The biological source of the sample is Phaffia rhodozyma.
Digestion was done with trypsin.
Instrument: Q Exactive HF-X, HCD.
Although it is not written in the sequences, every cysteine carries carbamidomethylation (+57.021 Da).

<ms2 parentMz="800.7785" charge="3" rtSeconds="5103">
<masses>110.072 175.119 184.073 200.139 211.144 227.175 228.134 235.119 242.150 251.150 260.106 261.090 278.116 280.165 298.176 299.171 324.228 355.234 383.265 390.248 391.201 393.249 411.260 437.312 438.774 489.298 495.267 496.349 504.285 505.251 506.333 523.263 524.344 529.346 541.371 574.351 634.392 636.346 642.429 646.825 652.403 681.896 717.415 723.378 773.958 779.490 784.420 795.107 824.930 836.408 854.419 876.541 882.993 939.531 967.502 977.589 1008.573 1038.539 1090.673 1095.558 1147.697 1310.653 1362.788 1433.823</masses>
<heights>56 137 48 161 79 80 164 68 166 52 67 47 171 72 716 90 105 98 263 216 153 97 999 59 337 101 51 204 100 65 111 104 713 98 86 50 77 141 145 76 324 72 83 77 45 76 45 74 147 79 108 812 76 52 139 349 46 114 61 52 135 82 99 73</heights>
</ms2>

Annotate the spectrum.
175.119 y1
529.346 y4
642.429 y5
779.490 y6
390.248 y6++
876.541 y7
438.774 y7++
977.589 y8
489.298 y8++
1090.673 y9
1147.697 y10
574.351 y10++
1362.788 y13
681.896 y13++
1433.823 y14
717.415 y14++
773.958 y15++
882.993 y17++
939.531 y18++
228.134 b2
299.171 b3
523.263 b5
636.346 b6
723.378 b7
854.419 b8
967.502 b9
1038.539 b10
1095.558 b11
1310.653 b14
505.251 b5-H2O
836.408 b8-H2O
646.825 b14-H2O++
200.139 a2
495.267 a5
795.107 p-NH3+++
227.175 internal-II
235.119 internal-PH
242.150 internal-LQ
251.150 internal-HL
355.234 internal-LQI
110.072 H immonium

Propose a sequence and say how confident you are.
NLASHLSMIAGGTGITPHLQIIR
Match confidence: 0.99
Could also be: none close